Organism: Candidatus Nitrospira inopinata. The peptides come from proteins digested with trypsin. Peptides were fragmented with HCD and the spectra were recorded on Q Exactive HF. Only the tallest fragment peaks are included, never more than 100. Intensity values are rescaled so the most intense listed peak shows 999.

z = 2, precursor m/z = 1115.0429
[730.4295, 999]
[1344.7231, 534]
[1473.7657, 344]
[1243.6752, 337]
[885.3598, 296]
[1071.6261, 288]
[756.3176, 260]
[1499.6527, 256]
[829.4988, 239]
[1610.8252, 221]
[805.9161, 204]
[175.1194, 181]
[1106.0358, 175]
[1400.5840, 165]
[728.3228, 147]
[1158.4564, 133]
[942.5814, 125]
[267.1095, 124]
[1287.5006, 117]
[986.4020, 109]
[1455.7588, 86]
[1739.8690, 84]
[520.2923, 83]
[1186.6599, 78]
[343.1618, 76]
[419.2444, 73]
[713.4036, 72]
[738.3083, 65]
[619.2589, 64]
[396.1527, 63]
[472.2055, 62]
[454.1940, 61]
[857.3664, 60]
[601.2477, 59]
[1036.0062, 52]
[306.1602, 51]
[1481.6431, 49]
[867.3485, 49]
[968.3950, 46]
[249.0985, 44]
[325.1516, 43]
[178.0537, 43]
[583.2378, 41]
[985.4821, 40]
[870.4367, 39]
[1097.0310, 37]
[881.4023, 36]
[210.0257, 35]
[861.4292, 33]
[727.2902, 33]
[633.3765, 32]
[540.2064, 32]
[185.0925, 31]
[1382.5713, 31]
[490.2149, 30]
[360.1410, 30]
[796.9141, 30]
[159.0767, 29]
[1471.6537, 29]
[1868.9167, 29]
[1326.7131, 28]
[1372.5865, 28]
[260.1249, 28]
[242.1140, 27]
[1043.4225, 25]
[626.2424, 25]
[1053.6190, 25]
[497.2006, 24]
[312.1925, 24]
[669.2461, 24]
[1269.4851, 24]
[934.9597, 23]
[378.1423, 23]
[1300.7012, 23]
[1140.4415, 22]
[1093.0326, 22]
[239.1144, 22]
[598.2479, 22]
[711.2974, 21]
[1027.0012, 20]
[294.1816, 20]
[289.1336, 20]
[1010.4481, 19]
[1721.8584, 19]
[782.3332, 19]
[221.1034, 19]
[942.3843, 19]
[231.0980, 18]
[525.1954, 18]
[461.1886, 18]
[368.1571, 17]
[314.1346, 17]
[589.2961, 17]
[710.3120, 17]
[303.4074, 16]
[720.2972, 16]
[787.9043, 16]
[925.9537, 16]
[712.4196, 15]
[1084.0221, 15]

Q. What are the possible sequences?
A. SATTEEHETGDEIVPLTLMR
Conf.: 99%

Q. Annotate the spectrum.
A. y1 (175.1194), y2 (306.1602), y3 (419.2444), y4 (520.2923), y5 (633.3765), y6 (730.4295), y7 (829.4988), y8 (942.5814), y9 (1071.6261), y10 (1186.6599), y11 (1243.6752), y12 (1344.7231), y13 (1473.7657), y14 (1610.8252), y14^2+ (805.9161), y15 (1739.8690), y15^2+ (870.4367), y16 (1868.9167), y16^2+ (934.9597), y17^2+ (985.4821), y18^2+ (1036.0062), b2 (159.0767), b3 (260.1249), b5 (490.2149), b6 (619.2589), b7 (756.3176), b8 (885.3598), b9 (986.4020), b10 (1043.4225), b11 (1158.4564), b12 (1287.5006), b13 (1400.5840), b14 (1499.6527), y2-NH3 (289.1336), y6-H2O (712.4196), y6-NH3 (713.4036), y9-H2O (1053.6190), y12-H2O (1326.7131), y13-H2O (1455.7588), y14-H2O^2+ (796.9141), y15-H2O (1721.8584), y15-H2O^2+ (861.4292), y16-H2O^2+ (925.9537), y18-H2O^2+ (1027.0012), b3-H2O (242.1140), b4-H2O (343.1618), b5-H2O (472.2055), b6-H2O (601.2477), b7-H2O (738.3083), b8-H2O (867.3485), b9-H2O (968.3950), b11-H2O (1140.4415), b12-H2O (1269.4851), b13-H2O (1382.5713), b14-H2O (1481.6431), a7 (728.3228), a8 (857.3664), a13 (1372.5865), a14 (1471.6537), p-H2O^2+ (1106.0358), int. TE (231.0980), int. EH-CO (239.1144), int. EH-H2O (249.0985), int. EH (267.1095), int. PLT-H2O (294.1816), int. PLT (312.1925), int. TEE (360.1410), int. HET (368.1571), int. EEH-H2O (378.1423), int. EEH (396.1527), int. TTEE (461.1886), int. TEEH (497.2006), int. EEHE (525.1954)

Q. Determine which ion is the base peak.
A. The peak at m/z 730.4295 is the ion y6, which here means the last 6 residues (PLTLMR), charge 1+.

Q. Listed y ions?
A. y1, y2, y3, y4, y5, y6, y7, y8, y9, y10, y11, y12, y13, y14, y15, y16, y17 and y18.

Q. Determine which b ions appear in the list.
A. b2, b3, b5, b6, b7, b8, b9, b10, b11, b12, b13 and b14.